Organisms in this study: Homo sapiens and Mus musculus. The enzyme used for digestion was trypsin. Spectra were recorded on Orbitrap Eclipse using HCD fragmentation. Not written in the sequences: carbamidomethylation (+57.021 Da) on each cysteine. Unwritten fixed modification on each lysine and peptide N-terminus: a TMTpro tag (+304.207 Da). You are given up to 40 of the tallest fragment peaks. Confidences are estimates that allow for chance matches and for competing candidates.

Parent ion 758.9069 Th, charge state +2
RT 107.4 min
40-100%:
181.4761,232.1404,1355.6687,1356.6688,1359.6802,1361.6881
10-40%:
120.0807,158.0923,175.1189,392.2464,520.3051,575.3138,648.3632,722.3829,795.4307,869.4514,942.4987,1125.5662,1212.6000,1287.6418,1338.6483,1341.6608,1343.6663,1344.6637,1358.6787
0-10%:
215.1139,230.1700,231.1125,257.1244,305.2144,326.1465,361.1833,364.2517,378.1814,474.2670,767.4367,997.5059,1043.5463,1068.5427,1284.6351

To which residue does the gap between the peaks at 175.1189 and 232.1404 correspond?
Gap 57.0215: glycine (G), residue mass 57.0215.

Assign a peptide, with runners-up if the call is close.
{"SGAQFFTLEGR": "confident, 99%"}

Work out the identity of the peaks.
y(1)+ 175.12 | y(2)+ 232.14 | y(3)+ 361.18 | y(4)+ 474.27 | y(5)+ 575.31 | y(6)+ 722.38 | y(7)+ 869.45 | y(8)+ 997.51 | y(9)+ 1068.54 | y(10)+ 1125.57 | b(1)+ 392.25 | b(3)+ 520.31 | b(4)+ 648.36 | b(5)+ 795.43 | b(6)+ 942.50 | b(7)+ 1043.55 | y(1)-NH3+ 158.09 | y(2)-NH3+ 215.11 | a(1)+ 364.25 | a(5)+ 767.44 | internal GAQ 257.12 | imm F 120.08 | tag ion 305.21

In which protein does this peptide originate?
Ankyrin-3 (ANK3, Q12955, Homo sapiens), residues 3498 to 3508 (not unique: other genes encoding it, 1).

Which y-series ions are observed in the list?
y1, y2, y3, y4, y5, y6, y7, y8, y9 and y10.